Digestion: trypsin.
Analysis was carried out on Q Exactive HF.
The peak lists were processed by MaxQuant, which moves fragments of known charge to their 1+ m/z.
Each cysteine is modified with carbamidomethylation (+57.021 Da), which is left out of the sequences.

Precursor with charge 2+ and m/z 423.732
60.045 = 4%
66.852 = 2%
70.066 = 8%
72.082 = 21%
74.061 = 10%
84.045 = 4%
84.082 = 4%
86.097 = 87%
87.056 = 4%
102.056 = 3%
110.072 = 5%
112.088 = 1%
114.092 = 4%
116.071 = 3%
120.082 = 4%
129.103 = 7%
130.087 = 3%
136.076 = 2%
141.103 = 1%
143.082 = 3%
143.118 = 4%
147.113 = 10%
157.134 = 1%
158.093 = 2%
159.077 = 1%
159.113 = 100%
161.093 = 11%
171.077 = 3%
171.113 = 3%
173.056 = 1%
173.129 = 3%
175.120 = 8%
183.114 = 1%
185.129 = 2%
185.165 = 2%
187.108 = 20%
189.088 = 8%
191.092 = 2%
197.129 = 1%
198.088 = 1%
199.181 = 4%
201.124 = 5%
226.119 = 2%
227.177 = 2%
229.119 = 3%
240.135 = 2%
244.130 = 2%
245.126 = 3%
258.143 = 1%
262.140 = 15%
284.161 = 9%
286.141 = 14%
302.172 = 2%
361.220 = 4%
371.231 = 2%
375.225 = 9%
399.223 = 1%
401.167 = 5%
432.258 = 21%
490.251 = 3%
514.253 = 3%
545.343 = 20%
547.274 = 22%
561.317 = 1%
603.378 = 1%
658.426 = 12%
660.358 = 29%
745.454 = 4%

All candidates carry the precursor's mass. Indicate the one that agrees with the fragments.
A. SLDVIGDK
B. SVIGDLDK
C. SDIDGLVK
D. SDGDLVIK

Selected: B, SVIGDLDK.

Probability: 0.99
Matched peaks:
mz,ion
159.113,a(2)
86.097,L/I immonium
660.358,y(6)
547.274,y(5)
72.082,V immonium
187.108,b(2)
262.140,y(2)
286.141,internal IGD
147.113,y(1)
375.225,y(3)
129.103,y(1)-H2O
401.167,internal GDLD
201.124,internal DL-CO
60.045,a(1)
143.118,internal IG-CO
84.082,K-NH3 immonium
490.251,y(4)
130.087,y(1)-NH3
171.113,internal IG
229.119,internal DL
244.130,y(2)-H2O
173.056,internal GD
399.223,internal IGDL